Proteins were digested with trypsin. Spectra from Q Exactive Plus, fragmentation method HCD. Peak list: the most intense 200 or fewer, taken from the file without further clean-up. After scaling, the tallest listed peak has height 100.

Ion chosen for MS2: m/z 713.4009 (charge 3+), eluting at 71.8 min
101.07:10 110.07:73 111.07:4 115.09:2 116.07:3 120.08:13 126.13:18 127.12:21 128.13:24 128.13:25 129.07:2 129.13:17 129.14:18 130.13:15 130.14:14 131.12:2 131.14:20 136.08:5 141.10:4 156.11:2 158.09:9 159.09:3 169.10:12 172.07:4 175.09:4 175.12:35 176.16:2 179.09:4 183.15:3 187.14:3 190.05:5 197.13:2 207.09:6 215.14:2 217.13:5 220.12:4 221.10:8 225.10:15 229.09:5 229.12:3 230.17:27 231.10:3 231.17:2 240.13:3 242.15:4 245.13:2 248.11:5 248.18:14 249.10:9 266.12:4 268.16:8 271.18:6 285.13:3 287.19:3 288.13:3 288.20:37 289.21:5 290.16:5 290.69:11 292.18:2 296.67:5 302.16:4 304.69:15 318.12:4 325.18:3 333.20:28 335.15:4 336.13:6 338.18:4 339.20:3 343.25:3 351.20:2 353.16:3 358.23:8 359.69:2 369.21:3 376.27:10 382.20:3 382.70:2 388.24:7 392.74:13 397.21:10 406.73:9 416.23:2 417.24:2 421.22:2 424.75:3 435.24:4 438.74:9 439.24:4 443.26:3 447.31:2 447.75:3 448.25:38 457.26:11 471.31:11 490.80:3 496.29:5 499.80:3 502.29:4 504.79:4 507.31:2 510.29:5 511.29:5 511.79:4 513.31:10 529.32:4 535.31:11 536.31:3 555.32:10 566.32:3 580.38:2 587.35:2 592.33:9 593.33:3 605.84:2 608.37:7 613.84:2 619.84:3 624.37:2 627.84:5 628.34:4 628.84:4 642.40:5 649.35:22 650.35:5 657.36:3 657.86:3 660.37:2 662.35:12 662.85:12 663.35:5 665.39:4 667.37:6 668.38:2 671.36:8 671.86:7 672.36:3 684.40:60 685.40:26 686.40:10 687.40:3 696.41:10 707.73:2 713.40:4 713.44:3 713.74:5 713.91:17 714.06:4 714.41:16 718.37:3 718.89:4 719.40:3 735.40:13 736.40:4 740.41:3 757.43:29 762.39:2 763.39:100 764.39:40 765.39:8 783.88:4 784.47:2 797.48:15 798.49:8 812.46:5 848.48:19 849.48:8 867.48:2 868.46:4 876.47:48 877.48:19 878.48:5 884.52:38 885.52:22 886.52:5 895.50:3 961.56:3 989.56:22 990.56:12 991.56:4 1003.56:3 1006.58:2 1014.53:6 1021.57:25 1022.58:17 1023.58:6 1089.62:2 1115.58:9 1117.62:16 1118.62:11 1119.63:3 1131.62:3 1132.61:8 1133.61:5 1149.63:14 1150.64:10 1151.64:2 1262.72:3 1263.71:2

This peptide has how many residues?
It contains 18 residues.

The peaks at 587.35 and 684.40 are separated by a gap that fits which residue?
The spacing comes out at 97.05. That corresponds to proline (P), residue mass 97.05.

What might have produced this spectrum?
{"(tmt)-GTFGGNIIQHSIPAVELR": "near certain, 99%"}

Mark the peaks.
Imm-Q at 101.07, Imm-H at 110.07, Imm-H isotope at 111.07, Imm-F at 120.08, reporter at 126.13, reporter at 127.12, reporter at 128.13, reporter at 128.13, reporter at 129.13, reporter at 129.14, reporter at 130.13, reporter at 130.14, reporter at 131.14, internal PA-CO at 141.10, y1-NH3 at 158.09, internal PA at 169.10, internal GN at 172.07, y1 at 175.12, internal HS-H2O at 207.09, internal HS at 225.10, internal GGN at 229.09, internal VE at 229.12, tag ion at 230.17, tag ion isotope at 231.17, internal IQ at 242.15, internal QH at 266.12, internal PAV at 268.16, y2-NH3 at 271.18, b1 at 287.19, y2 at 288.20, y2 isotope at 289.21, internal QHS-H2O at 335.15, internal HSI at 338.18, internal QHS at 353.16, internal SIPA at 369.21, b2 at 388.24, internal PAVE at 397.21, y3 at 417.24, y9-H2O 2+ at 502.29, a3 at 507.31, internal PAVEL at 510.29, y9 2+ at 511.29, y9 2+ isotope at 511.79, b3 at 535.31, b3 isotope at 536.31, y10-H2O 2+ at 566.32, y5 at 587.35, b4 at 592.33, b4 isotope at 593.33, b10 2+ at 627.84, b10 2+ isotope at 628.34, b10 2+ 2nd isotope at 628.84, b5 at 649.35, b5 isotope at 650.35, b11-H2O 2+ at 662.35, b11-H2O 2+ isotope at 662.85, b11-H2O 2+ 2nd isotope at 663.35, y6-NH3 at 667.37, y6-NH3 isotope at 668.38, b11 2+ at 671.36, b11 2+ isotope at 671.86, b11 2+ 2nd isotope at 672.36, y6 at 684.40, y6 isotope at 685.40, y6 2nd isotope at 686.40, y6 3rd isotope at 687.40, precursor-NH3 3+ at 707.73, precursor 3+ at 713.40, precursor 3+ isotope at 713.74, precursor 3+ 2nd isotope at 714.06, b12-H2O 2+ at 718.89, b12-H2O 2+ isotope at 719.40, a6 at 735.40, a6 isotope at 736.40, b6 at 763.39, b6 isotope at 764.39, b6 2nd isotope at 765.39, y7 at 797.48, y7 isotope at 798.49, a7 at 848.48, a7 isotope at 849.48, b7 at 876.47, b7 isotope at 877.48, b7 2nd isotope at 878.48, y8 at 884.52, y8 isotope at 885.52, y8 2nd isotope at 886.52, a8 at 961.56, b8 at 989.56, b8 isotope at 990.56, b8 2nd isotope at 991.56, y9-H2O at 1003.56, y9 at 1021.57, y9 isotope at 1022.58, y9 2nd isotope at 1023.58, a9 at 1089.62, b9 at 1117.62, b9 isotope at 1118.62, b9 2nd isotope at 1119.63, y10-H2O at 1131.62, y10-NH3 at 1132.61, y10-NH3 isotope at 1133.61, y10 at 1149.63, y10 isotope at 1150.64, y10 2nd isotope at 1151.64, y11 at 1262.72, y11 isotope at 1263.71